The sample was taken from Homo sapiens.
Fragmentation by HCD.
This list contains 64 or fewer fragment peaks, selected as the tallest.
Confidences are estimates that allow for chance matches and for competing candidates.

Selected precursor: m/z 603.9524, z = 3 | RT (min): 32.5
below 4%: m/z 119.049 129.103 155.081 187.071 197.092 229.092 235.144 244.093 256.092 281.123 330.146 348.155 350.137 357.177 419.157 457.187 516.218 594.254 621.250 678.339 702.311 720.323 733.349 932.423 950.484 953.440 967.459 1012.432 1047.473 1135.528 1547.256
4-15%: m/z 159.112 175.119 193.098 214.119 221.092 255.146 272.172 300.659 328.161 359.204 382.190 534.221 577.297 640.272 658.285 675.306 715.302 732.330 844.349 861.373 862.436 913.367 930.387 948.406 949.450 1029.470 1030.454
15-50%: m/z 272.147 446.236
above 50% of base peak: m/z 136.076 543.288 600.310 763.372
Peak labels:
136.08,immonium Y
155.08,internal GP
175.12,y1
187.07,internal GE
193.10,internal YG-CO
197.09,b2-NH3
214.12,b2
221.09,internal YG
229.09,internal NN
255.15,y2-NH3
272.15,y5++
272.17,y2
300.66,y6++
328.16,b3
330.15,internal PSY-H2O
348.16,internal PSY
350.14,internal YGE
359.20,y3
382.19,y7++
446.24,y4
534.22,internal PSYGE
543.29,y5
600.31,y6
621.25,internal PSYGES
658.29,b6-NH3
675.31,b6
715.30,b7-NH3
732.33,b7
763.37,y7
844.35,b8-NH3
861.37,b8
862.44,y8
930.39,b9-H2O
948.41,b9
1029.47,b10-H2O
1030.45,b10-NH3
1047.47,b10
1135.53,y11
Likeliest peptide: VNNPSYGESVYGPSSPR (99%)
Mods: none; Chemical formula: C78H116N22O28; Monoisotopic mass: 1808.8329 Da; Mass error: +1.3 ppm; Bond coverage: 13 of 16; From protein: Acetylcholinesterase collagenic tail peptide (COLQ, Q9Y215); Measured neutral mass: 1808.835 Da; Order taken from the database: V1-N2, P4-Y6